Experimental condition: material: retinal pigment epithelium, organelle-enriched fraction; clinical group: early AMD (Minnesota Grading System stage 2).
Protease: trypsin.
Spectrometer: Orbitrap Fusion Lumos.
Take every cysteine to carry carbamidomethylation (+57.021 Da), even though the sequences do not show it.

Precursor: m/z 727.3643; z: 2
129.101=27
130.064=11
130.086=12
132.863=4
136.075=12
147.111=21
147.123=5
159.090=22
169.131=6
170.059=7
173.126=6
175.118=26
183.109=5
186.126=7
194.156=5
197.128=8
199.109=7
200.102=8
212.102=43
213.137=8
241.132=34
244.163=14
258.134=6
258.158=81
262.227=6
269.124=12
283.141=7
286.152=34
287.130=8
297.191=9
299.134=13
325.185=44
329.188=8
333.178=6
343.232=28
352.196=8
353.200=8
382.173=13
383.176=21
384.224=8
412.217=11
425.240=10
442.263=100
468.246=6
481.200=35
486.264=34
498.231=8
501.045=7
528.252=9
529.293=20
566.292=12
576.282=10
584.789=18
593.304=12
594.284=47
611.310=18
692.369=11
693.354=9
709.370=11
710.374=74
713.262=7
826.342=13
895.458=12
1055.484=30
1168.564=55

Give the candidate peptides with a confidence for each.
WVLCANHTEPVK, 99%

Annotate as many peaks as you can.
y1-18 = 129.101 | y1-17 = 130.086 | y1 = 147.111 | imm W = 159.090 | a2 = 258.158 | b2 = 286.152 | y3 = 343.232 | y9^2+ = 528.252 | y10-17^2+ = 576.282 | y10^2+ = 584.789 | y6-18 = 692.369 | y6-17 = 693.354 | y6 = 710.374 | y8 = 895.458 | y9 = 1055.484 | y10 = 1168.564

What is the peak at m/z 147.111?
You are looking at y1 at m/z 147.111, which corresponds to the last residue (K), charge 1+.

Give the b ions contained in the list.
b2.